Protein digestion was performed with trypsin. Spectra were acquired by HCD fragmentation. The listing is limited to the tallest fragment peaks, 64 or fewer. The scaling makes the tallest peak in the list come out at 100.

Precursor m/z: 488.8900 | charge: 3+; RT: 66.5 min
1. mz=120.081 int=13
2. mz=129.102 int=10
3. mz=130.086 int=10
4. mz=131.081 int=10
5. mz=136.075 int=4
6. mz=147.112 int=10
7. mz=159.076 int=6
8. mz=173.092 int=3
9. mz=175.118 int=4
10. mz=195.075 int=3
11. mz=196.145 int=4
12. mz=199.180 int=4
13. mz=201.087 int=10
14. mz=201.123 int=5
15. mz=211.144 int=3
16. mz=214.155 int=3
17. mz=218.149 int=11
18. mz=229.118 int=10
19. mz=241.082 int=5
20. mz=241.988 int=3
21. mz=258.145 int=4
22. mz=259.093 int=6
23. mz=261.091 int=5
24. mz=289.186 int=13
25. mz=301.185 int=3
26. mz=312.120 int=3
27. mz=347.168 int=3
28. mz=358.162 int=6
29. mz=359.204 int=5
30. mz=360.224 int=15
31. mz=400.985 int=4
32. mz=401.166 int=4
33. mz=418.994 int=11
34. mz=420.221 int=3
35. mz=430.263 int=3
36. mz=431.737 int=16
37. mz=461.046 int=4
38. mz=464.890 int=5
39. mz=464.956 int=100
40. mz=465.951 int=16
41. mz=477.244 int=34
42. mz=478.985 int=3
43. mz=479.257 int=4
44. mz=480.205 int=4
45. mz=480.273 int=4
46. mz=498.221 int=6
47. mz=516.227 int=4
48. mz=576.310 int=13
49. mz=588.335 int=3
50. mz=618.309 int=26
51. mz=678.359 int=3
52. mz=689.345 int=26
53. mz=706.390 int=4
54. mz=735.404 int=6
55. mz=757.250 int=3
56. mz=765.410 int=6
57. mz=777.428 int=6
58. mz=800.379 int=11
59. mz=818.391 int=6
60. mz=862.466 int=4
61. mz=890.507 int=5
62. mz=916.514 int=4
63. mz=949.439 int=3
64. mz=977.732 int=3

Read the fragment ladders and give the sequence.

The precursor ion at m/z 488.8900 carries charge 3+, so its neutral mass is 1463.648 Da.

Take water plus a proton (19.018) as the start and read the y series from the C-terminus:
y1 147.112: +128.094 = K
y2 218.149: +71.037 = A
y3 289.186: +71.037 = A
y4 360.224: +71.038 = A
y6 618.309: +258.085 = a gap consistent with E + E
y7 689.345: +71.036 = A
y8 818.391: +129.046 = E
y9 949.439: +131.048 = M
Taking the last y ion from MH+ leaves 515.22 = an unassigned stretch

Take a proton (1.007) as the start and read the b series from the N-terminus:
b2 159.076: +158.069 = tentatively A + S, or G + T, order unknown
b3 258.145: +99.069 = V
b5 516.227: +258.082 = a gap consistent with E + E

What the steps support is {158.069}V{258.082}MEA{258.085}AAAK; they leave the rest open.

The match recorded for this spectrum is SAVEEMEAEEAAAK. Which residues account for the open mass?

The gap of 158.069 is SA, calculated 158.069.
The gap of 258.082 is EE, calculated 258.085.
The gap of 258.085 is EE, calculated 258.085.
The whole peptide comes to 1463.645 Da, against 1463.648 measured.

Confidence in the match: 99%
Peak assignments: 147.112 [y1] | 218.149 [y2] | 289.186 [y3] | 360.224 [y4] | 618.309 [y6] | 689.345 [y7] | 818.391 [y8] | 949.439 [y9] | 159.076 [b2] | 258.145 [b3] | 516.227 [b5] | 129.102 [y1-H2O] | 130.086 [y1-NH3] | 201.123 [y2-NH3] | 800.379 [y8-H2O] | 498.221 [b5-H2O] | 131.081 [a2] | 358.162 [internal-VEE] | 401.166 [internal-AEEA]